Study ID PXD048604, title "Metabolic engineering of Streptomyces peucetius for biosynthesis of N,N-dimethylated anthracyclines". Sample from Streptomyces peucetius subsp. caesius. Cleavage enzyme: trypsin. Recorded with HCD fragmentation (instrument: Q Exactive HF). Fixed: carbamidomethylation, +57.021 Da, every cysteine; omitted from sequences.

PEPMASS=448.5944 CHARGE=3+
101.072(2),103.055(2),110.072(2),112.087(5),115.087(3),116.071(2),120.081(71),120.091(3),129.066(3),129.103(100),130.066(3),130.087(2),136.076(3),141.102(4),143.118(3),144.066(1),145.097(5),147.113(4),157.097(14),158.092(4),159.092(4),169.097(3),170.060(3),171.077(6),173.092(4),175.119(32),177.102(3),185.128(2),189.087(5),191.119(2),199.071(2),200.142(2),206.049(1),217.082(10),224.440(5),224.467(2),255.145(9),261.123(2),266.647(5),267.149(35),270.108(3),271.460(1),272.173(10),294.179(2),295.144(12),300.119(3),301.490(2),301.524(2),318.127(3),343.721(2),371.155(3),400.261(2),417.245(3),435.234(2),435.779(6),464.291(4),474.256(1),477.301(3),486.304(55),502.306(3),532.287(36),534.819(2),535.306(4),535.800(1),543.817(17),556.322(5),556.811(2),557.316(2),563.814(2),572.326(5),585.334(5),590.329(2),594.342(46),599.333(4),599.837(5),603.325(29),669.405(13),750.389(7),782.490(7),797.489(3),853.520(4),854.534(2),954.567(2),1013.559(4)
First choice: GVTDTAIIRLER [99%]
Elemental formula: C57H102N18O19; Calculated mass: 1342.7569 Da; Precursor mass error: +3.3 ppm; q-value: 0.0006
Assignments:
112.087 imm. R-NH3
129.103 a2
145.097 internal TA-CO
157.097 b2
158.092 y1-NH3
173.092 internal TA
175.119 y1
185.128 internal AI
189.087 internal TD-CO
199.071 internal TD-H2O
217.082 internal TD
343.721 y5++
400.261 y6++
417.245 y3
435.779 y7++
477.301 y8-H2O++
486.304 y8++
535.306 y9-NH3++
543.817 y9++
556.322 y4-NH3
585.334 b11++
594.342 y10++
669.405 y5-NH3
782.490 y6-NH3
853.520 y7-NH3
954.567 y8-NH3
Likely co-fragmented peptide: FFAPYPR, 2+, precursor 449.24. Ions: y2 272.173, b2 295.144, y3 435.234, y4 532.287, y5 603.325, y6 750.389